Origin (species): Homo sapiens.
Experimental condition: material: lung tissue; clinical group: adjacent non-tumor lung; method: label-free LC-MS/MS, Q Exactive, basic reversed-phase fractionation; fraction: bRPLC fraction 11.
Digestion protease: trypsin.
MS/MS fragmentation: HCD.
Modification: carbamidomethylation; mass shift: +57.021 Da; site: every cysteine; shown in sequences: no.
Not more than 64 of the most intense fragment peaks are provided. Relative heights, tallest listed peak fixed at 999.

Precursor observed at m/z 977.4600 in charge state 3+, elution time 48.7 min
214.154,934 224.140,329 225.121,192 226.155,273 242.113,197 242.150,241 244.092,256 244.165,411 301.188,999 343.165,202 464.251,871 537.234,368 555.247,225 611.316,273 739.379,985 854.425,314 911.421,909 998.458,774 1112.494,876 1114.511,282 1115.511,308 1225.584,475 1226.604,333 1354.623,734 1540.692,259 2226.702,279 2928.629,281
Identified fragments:
301.188 → y3
739.379 → y7
214.154 → a2
911.421 → y9
1112.494 → y11
464.251 → y4
998.458 → y10
1354.623 → y13
1225.584 → y12
244.165 → y2
224.140 → b2-H2O
1115.511 → b10-NH3
1114.511 → b10-H2O
611.316 → y5
226.155 → y2-H2O
1540.692 → y14
244.092 → EN internal
242.150 → b2
555.247 → b5-NH3
225.121 → b2-NH3
First choice: QLENSLNEFGEKWELNSGDGAFYGPK via the M+1 peak - 0.90
Modified residues: none
Elemental formula: C131H189N33O44
Share of listed intensity explained: 84%
Protein's organism: Homo sapiens
Order taken from the database: Q1-L2, E3-K12, G18-D19, G20-A21, P25-K26